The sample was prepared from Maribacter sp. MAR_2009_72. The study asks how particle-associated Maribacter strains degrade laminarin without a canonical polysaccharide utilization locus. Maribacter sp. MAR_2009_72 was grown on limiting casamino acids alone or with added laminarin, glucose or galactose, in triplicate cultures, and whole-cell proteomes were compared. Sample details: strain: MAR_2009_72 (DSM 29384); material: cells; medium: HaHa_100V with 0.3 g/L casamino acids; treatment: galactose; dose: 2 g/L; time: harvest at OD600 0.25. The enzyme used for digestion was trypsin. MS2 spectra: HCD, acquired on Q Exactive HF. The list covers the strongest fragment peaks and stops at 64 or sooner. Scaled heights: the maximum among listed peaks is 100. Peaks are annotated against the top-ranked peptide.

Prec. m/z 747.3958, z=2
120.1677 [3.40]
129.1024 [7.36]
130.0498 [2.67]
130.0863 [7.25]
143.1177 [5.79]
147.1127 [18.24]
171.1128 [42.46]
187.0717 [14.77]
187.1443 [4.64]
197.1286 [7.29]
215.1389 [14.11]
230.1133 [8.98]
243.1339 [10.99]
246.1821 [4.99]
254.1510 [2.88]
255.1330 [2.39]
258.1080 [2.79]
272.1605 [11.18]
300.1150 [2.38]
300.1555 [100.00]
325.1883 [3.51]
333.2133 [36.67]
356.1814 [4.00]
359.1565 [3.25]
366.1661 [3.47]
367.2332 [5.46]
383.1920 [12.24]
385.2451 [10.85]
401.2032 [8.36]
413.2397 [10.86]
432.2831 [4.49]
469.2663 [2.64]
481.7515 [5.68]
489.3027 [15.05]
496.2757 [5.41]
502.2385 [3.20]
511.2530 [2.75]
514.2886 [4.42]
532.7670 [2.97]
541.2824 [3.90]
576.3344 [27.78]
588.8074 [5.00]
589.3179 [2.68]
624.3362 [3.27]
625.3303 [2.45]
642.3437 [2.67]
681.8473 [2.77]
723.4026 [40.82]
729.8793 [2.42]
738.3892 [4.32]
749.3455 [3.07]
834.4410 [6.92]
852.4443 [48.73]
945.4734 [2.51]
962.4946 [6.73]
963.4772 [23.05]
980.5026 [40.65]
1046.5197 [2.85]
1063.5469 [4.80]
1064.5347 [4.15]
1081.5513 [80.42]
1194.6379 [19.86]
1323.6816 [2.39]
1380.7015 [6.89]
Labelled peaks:
mz,ion
147.1127,y1+
246.1821,y2+
333.2133,y3+
432.2831,y4+
489.3027,y5+
576.3344,y6+
723.4026,y7+
852.4443,y8+
980.5026,y9+
1081.5513,y10+
541.2824,y10++
1194.6379,y11+
1323.6816,y12+
1380.7015,y13+
171.1128,b2+
300.1555,b3+
413.2397,b4+
514.2886,b5+
642.3437,b6+
129.1024,y1-H2O+
130.0863,y1-NH3+
834.4410,y8-H2O+
962.4946,y9-H2O+
963.4772,y9-NH3+
481.7515,y9-H2O++
1063.5469,y10-H2O+
1064.5347,y10-NH3+
532.7670,y10-NH3++
681.8473,y13-H2O++
496.2757,b5-H2O+
624.3362,b6-H2O+
143.1177,a2+
272.1605,a3+
385.2451,a4+
738.3892,precursor-H2O++
187.0717,GE internal
187.1443,LT-CO internal
197.1286,LT-H2O internal
215.1389,LT internal
230.1133,TQ internal
243.1339,EL internal
258.1080,QE internal
359.1565,TQE internal
401.2032,GELT internal
Peptide call: LGELTQEFSGVSVK
Confidence: 99%
Other contenders: none close
Molecular formula: C66H108N16O23; Mass error: -0.2 ppm; Cleavages seen: 13 of 13; Neutral mass: 1492.777 Da; Order not shown by the fragments: none